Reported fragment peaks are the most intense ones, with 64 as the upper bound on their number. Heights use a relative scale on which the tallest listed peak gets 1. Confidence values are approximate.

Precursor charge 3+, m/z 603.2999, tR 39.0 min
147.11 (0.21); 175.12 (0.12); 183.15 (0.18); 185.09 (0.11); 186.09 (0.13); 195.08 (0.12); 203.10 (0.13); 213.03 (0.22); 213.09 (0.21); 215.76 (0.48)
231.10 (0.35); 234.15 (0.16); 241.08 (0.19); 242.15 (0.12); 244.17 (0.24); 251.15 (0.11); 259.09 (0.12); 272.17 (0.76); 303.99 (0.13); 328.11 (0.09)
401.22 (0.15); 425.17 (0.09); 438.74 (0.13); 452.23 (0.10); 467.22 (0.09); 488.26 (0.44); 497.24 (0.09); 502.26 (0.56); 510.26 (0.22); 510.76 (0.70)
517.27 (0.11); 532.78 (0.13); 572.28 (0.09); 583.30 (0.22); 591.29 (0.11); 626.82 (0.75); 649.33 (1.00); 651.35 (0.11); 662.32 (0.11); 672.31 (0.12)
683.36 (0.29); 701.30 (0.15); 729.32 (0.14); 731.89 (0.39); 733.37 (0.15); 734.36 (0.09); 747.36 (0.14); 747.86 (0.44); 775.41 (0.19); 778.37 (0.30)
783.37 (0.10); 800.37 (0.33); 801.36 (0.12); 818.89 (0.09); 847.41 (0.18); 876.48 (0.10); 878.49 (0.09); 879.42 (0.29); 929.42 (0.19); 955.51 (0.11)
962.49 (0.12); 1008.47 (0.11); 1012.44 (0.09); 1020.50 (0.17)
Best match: EESPLSTGEHAHLSVSK
Conf.: 99%
Modified residues: none; Monoisotopic mass: 1806.8748 Da; Matched intensity: 27%
Fragment assignments:
- 147.11: y1 +K
- 234.15: y2 +S
- 878.49: y8
- 532.78: y10 2+ +GE
- 583.30: y11 2+ +T
- 626.82: y12 2+ +S
- 683.36: y13 2+ +L
- 731.89: y14 2+ +P
- 488.26: y14 3+
- 517.27: y15 3+ +S
- 259.09: b2 +EE
- 801.36: b8
- 241.08: b2-H2O
- 328.11: b3-H2O
- 425.17: b4-H2O
- 231.10: a2

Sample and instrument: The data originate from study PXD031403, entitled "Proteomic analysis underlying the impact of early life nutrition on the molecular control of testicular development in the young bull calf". Sample origin: Bos taurus. Recorded for this sample: material: testes parenchyma. Protein digestion was performed with trypsin. The measurements used Q Exactive as the mass spectrometer and HCD for fragmentation.